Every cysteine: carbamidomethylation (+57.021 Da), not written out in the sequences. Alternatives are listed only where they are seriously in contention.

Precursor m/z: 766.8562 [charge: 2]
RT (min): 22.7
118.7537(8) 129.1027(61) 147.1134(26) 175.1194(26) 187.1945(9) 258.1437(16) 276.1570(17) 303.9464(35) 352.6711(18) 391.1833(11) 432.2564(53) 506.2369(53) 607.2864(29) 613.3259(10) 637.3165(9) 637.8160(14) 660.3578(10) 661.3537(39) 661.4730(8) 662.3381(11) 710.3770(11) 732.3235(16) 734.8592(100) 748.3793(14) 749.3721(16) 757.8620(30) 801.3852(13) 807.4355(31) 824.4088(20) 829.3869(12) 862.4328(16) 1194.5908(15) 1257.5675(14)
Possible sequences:
  RSFDTPPPPM[+15.9949]DEK 99%
Mods: oxidation on M10; Molecular formula: C66H101N17O23S; Theoretical neutral mass: 1531.6977 Da; Precursor mass error: +0.1 ppm; Matched intensity: 56%; Bond coverage: 7 of 12; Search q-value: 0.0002; From protein: Phosphoglycerate mutase 2 (Pgam2, O70250); Residues: 117-129; Protein's organism: Mus musculus; Neutral mass: 1531.698 Da; Residues the ladder does not order: R1-D4, P8-M10
Peak labels: {"precursor-64^2": 734.8592, "y1-18": 129.1027, "b4": 506.2369, "precursor-18^2": 757.8620, "b5": 607.2864, "y1": 147.1134, "b6^2": 352.6711, "y2": 276.1570, "y6": 732.3235, "y2-18": 258.1437, "y8-64": 862.4328, "b11": 1257.5675, "b7": 801.3852, "y7": 829.3869, "y3": 391.1833}

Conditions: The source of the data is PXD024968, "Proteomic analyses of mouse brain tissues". Sample source (organism): Mus musculus. Proteolysis: trypsin. Measured on Q Exactive HF (HCD).